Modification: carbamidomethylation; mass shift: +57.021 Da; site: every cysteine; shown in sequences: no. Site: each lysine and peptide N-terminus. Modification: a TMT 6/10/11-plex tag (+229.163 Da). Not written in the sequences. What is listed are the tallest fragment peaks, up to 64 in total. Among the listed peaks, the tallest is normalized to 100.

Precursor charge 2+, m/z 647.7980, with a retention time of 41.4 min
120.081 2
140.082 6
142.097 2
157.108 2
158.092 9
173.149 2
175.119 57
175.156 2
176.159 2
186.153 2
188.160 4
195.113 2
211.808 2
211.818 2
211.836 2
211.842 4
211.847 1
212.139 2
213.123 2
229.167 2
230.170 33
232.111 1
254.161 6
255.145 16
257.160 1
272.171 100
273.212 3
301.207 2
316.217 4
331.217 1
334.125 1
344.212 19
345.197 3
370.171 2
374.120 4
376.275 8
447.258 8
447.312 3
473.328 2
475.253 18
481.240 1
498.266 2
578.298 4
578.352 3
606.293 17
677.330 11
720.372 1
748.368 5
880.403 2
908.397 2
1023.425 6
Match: NMMAACDPR (99%)
Modified residues: only the fixed ones
Chemical formula: C48[13C]4H88N15[15N]O16S3
Calculated mass: 1293.5831 Da
Matched intensity: 81%
Residues the ladder does not order: none
Ions assigned: 157.108 y1-H2O, 158.092 y1-NH3, 175.119 y1, 230.170 intact tag, 254.161 y2-H2O, 255.145 y2-NH3, 272.171 y2, 316.217 a1, 334.125 internal-MMA, 344.212 b1, 370.171 y3-NH3, 447.258 a2, 475.253 b2, 578.298 a3, 606.293 b3, 677.330 b4, 720.372 a5, 748.368 b5, 880.403 a6, 908.397 b6, 1023.425 b7

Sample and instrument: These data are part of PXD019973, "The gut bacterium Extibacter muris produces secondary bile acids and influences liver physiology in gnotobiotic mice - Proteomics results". The specimen is from Mus musculus. The sample: material: liver. Digested with trypsin. The instrument in this experiment was Q Exactive HF.